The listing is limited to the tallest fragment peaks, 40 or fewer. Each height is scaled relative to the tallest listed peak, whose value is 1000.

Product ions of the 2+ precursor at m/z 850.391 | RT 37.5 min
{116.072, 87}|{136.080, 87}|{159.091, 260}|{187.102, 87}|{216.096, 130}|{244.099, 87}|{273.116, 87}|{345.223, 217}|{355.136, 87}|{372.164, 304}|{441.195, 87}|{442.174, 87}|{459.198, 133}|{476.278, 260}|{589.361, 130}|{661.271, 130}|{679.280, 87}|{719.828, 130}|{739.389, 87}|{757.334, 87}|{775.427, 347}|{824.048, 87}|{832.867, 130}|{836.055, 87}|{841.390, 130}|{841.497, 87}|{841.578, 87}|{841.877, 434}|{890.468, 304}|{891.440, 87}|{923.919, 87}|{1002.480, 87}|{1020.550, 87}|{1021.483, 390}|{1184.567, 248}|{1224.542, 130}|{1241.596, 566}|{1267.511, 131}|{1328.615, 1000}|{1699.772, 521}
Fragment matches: y3 +GIR at 345.22, y6 +WLM at 775.43, y7 +D at 890.47, y8 +M at 1021.48, y9 +Y at 1184.57, y10 +G at 1241.60, y11 +S at 1328.62, b3 +WGQ at 372.16, b4 +S at 459.20, b6 +GY at 679.28, y10-NH3 at 1224.54, y12-H2O²⁺ at 719.83, b3-NH3 at 355.14, b4-H2O at 441.20, b4-NH3 at 442.17, b6-H2O at 661.27, p-H2O²⁺ at 841.39, p-NH3²⁺ at 841.88, p at 1699.77, int. QS at 216.10, int. GQS at 273.12, imm. W at 159.09
Candidate: WGQSGYMDWLMGIR - 99%
Chemical formula: C77H110N20O20S2 | Matched intensity: 76% | Bonds covered: 7 of 13 | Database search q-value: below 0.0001 | Precursor neutral mass: 1698.767 Da

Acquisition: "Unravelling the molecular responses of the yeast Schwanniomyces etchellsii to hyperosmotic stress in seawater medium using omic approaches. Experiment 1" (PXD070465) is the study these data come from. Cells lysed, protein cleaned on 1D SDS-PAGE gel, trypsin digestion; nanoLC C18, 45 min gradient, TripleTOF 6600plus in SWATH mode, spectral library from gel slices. The sample: organism: Schwanniomyces etchellsii; strain: CECT 11406; material: yeast cells. Digestion was done with trypsin. Mass spectrometer: TripleTOF 6600+.